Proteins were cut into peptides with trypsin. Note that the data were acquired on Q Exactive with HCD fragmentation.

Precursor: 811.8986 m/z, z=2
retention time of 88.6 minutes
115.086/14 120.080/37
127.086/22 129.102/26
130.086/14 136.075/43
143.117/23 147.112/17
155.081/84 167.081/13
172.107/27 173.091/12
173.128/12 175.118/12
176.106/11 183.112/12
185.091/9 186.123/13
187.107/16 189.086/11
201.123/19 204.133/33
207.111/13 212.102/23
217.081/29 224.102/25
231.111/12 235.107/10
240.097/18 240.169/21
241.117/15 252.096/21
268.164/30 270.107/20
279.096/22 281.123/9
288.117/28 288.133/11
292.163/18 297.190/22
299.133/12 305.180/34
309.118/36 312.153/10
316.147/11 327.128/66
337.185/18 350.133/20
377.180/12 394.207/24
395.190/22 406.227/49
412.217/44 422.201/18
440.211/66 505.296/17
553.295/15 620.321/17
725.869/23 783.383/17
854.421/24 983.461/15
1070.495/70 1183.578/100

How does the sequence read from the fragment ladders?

Taking the precursor at m/z 811.8986 with its charge of 2+, we get a neutral mass of 1621.783 Da.

y series, C-terminal residue first, counted from water plus a proton (19.018):
y1 147.112: +128.094 = K
y2 204.133: +57.021 = G
y3 305.180: +101.047 = T
y4 406.227: +101.047 = T
y5 505.296: +99.069 = V
y6 620.321: +115.025 = D
y7 783.383: +163.062 = Y
y8 854.421: +71.038 = A
y9 983.461: +129.040 = E
y10 1070.495: +87.034 = S
y11 1183.578: +113.083 = L/I
From the last y ion to the intact peptide (MH+): 439.21 = a gap that this step does not resolve

b-ion ladder, read starting at the N-terminus, from a single proton (1.007):
b 270.107: +269.100 = a gap that this step does not resolve
b 327.128: +57.021 = G
b 440.211: +113.083 = L/I
b 553.295: +113.084 = L/I

What the steps support is <gap 269.100>GLLSEAYDVTTGK; they leave the rest open. Each L may be isoleucine.

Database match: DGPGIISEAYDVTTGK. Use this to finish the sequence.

DGP accounts for the 269.100 gap (calc. 269.101).
Whole peptide: calculated 1621.784 Da, measured 1621.783.

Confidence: almost certain
Marked peaks:
y1 147.11
y2 204.13
y3 305.18
y4 406.23
y5 505.30
y6 620.32
y7 783.38
y8 854.42
y9 983.46
y10 1070.50
y11 1183.58
y14 2+ 725.87
b3 270.11
b4 327.13
b5 440.21
b6 553.30
y1-H2O 129.10
y1-NH3 130.09
y2-H2O 186.12
y2-NH3 187.11
b3-H2O 252.10
b4-H2O 309.12
b5-H2O 422.20
a4 299.13
a5 412.22
internal GP-CO 127.09
internal GP 155.08
internal IS-CO 173.13
internal IS-H2O 183.11
internal SE-CO 189.09
internal IS 201.12
internal AY-CO 207.11
internal GPG 212.10
internal SE 217.08
internal AY 235.11
internal PGI 268.16
internal YD 279.10
internal SEA 288.12
internal DVT 316.15
internal AYD 350.13
imm Y 136.08